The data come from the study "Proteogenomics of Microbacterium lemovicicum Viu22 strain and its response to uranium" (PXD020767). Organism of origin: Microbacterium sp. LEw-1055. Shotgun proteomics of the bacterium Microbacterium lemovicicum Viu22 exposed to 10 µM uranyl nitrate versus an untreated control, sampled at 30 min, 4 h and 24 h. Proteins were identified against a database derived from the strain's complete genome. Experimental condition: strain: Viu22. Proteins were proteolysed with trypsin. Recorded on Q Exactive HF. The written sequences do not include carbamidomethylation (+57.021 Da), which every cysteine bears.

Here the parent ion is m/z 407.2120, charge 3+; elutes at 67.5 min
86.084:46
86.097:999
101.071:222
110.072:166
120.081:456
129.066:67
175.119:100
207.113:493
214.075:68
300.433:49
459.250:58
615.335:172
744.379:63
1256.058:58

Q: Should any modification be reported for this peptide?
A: No modifications to list.

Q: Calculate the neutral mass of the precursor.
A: The value is 1218.614 Da, the product of (m/z − 1.00728) and 3.

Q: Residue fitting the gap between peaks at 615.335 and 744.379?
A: Delta = 129.044; match: glutamate (E) (residue mass 129.043).

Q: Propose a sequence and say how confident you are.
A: GALSFEGVHFR
Estimated confidence: 99%

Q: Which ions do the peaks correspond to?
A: y1 +R 175.119, y3 +HF 459.250, y5 +GV 615.335, y6 +E 744.379, b2 +GA 129.066, a2 101.071, immonium L/I 86.097, immonium H 110.072, immonium F 120.081

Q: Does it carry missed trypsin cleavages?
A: None.

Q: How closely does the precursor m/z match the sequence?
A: From the calculated m/z, 407.2121, an error of -0.3 ppm follows.

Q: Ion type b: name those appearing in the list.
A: b2.

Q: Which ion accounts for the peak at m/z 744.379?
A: The m/z 744.379 peak is y6, meaning the last 6 residues (EGVHFR), charge 1+.